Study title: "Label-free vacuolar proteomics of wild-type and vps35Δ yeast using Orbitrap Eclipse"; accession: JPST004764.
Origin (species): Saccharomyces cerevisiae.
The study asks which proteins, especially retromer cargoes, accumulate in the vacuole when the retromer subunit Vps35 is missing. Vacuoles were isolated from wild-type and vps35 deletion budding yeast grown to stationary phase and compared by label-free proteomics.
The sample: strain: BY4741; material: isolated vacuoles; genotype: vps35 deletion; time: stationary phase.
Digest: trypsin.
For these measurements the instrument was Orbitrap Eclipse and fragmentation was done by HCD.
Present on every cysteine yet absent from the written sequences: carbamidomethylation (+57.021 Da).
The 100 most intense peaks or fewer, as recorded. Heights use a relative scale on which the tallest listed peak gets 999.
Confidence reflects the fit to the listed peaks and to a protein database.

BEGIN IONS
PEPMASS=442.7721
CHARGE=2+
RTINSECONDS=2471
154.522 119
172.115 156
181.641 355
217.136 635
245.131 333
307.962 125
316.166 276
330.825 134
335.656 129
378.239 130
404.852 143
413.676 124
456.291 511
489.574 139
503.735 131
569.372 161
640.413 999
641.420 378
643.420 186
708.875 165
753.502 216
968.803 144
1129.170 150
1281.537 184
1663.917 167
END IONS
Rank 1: MLALPIAR
Confidence: 0.99
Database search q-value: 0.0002 | Protein match: Lon protease homolog, mitochondrial (PIM1, P36775) | Position in protein: 182-189 | Precursor neutral mass: 883.530 Da | Peptide ends: one end was not made by the enzyme | Residues the ladder does not order: P5-R8
Fragment annotation: y6 (640.413), a2 (217.136), y4 (456.291), y6 isotope (641.420), b2 (245.131), b3 (316.166), y7 (753.502), y5 (569.372)